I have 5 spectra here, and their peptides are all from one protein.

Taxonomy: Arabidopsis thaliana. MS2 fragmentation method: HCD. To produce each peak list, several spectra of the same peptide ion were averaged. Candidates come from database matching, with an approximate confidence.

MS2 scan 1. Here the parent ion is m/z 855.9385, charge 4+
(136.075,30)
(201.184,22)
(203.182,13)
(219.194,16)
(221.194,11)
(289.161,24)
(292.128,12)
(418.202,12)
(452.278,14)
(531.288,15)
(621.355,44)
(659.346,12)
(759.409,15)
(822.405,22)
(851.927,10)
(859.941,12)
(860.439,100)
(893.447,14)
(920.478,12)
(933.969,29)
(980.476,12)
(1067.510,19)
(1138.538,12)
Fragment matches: 289.16: y3 +GGR | 418.20: y4 +E | 531.29: y5 +I | 659.35: y6 +Q | 822.41: y7 +Y | 893.45: y8 +A | 980.48: y9 +S | 1067.51: y10 +S | 1138.54: y11 +A | 452.28: b1 +(+304.21)-F | 621.36: b5++ | 759.41: b7++ +FE | 860.44: b9++ +SD | 933.97: b10++ +F | 851.93: b9-NH3++ | 292.13: int YQ | 136.08: Imm-Y
ID: (+304.21)-FNK(+304.21)QDFESDFIFGVASSAYQIEGGR
Probability correct: 0.99

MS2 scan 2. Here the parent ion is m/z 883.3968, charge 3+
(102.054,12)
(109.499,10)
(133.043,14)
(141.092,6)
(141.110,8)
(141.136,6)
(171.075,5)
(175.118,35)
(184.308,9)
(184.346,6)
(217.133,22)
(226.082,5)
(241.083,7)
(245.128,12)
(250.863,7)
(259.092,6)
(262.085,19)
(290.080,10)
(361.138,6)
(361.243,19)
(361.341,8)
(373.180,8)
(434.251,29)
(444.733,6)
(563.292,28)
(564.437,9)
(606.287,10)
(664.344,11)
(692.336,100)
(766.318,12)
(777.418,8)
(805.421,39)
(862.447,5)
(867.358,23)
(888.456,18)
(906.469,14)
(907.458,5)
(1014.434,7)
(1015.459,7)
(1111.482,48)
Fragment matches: 175.12: y1 +R | 606.29: y5 | 766.32: y6 +C(+57.02) | 867.36: y7 +T | 1014.43: y8 +F | 1111.48: y9 +P | 434.25: b1 +(+304.21)-E | 563.29: b2 +E | 692.34: b3 +E | 805.42: b4 +I | 906.47: b5 +T | 373.18: y3-H2O | 888.46: b5-H2O | 664.34: a3 | 777.42: a4 | 217.13: int PF-CO | 241.08: int EE-H2O | 245.13: int PF | 259.09: int EE | 262.09: int TC(+57.02) | 290.08: int C(+57.02)E | 102.05: Imm-E | 133.04: Imm-C(cam) | 907.46: b5 iso1
ID: (+304.21)-EEEITC(+57.02)EENVPFTC(+57.02)SQTDR
Probability correct: 0.99

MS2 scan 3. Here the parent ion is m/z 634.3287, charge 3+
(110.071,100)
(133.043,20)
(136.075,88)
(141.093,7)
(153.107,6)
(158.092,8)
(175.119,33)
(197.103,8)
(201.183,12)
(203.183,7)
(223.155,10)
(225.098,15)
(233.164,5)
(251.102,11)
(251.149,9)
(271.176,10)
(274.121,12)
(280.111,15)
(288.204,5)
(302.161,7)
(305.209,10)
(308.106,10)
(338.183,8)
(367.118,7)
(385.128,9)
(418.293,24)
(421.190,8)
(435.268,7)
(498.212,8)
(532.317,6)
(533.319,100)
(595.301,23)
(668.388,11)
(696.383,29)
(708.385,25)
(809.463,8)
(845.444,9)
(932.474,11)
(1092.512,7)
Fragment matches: 175.12: y1 +R | 288.20: y2 +L | 435.27: y3 +F | 595.30: y4 +C(+57.02) | 708.39: y5 +L | 845.44: y6 +H | 932.47: y7 +S | 1092.51: y8 +C(+57.02) | 418.29: b1 +(+304.21)-I | 533.32: b2 +D | 696.38: b3 +Y | 809.46: b4 +L | 158.09: y1-NH3 | 271.18: y2-NH3 | 668.39: a3 | 197.10: int SH-CO | 223.16: int HL-CO | 225.10: int SH | 251.15: int HL | 274.12: int LC(+57.02) | 280.11: int C(+57.02)F-CO | 308.11: int C(+57.02)F | 338.18: int SHL | 367.12: int C(+57.02)SH-H2O | 385.13: int C(+57.02)SH | 421.19: int LC(+57.02)F | 498.21: int LC(+57.02)SH | 110.07: Imm-H | 133.04: Imm-C(cam) | 136.08: Imm-Y | 305.21: whole tag
ID: (+304.21)-IDYLC(+57.02)SHLC(+57.02)FLR
Probability correct: 0.99

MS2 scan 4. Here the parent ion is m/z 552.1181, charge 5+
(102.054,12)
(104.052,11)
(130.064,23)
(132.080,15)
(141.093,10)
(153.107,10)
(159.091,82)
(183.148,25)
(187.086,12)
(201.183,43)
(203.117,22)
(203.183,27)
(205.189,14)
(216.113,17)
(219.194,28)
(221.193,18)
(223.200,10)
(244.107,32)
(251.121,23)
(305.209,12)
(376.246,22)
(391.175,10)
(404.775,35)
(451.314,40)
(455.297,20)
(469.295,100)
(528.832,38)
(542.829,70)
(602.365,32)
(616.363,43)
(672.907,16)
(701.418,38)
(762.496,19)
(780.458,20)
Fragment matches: 451.31: y1 +K(+304.21) | 762.50: y4 +PLT | 376.25: b1 +(+304.21)-A | 404.78: b2++ +K(+304.21) | 469.30: b3++ +E | 542.83: b4++ +F | 616.36: b5++ +F | 672.91: b6++ +L | 701.42: b7++ +G | 216.11: int GW-CO | 244.11: int GW | 391.18: int GWF | 102.05: Imm-E | 104.05: Imm-M | 159.09: Imm-W | 305.21: whole tag
ID: (+304.21)-AK(+304.21)EFFLGWFMEPLTK(+304.21)
Probability correct: 0.99

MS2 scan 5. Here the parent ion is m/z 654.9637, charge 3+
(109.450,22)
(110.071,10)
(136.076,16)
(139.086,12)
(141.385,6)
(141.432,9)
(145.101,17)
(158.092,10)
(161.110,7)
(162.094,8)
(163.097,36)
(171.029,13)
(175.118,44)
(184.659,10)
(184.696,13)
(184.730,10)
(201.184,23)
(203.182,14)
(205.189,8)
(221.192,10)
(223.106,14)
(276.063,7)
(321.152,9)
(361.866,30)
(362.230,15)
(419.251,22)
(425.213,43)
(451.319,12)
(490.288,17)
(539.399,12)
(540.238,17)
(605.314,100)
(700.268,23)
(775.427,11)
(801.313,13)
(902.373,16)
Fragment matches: 175.12: y1 +R | 425.21: y3 +SY | 540.24: y4 +D | 700.27: y5 +C(+57.02) | 801.31: y6 +T | 902.37: y7 +T | 362.23: b1 +(+304.21)-G | 419.25: b2 +G | 490.29: b3 +A | 605.31: b4 +D | 775.43: b6 +LG | 158.09: y1-NH3 | 321.15: y2-NH3 | 276.06: int C(+57.02)D | 136.08: Imm-Y
ID: (+304.21)-GGADLGNGDTTC(+57.02)DSYR
Probability correct: 0.99

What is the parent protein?
Myrosinase 2 (TGG2, Q9C5C2).

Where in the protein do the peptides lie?
EEEITCEENVPFTCSQTDR (31-49), FNKQDFESDFIFGVASSAYQIEGGR (50-74), GGADLGNGDTTCDSYR (92-107), AKEFFLGWFMEPLTK (307-321), IDYLCSHLCFLR (452-463).

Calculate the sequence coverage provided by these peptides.
Sequence coverage is 16% (87 of 547 residues).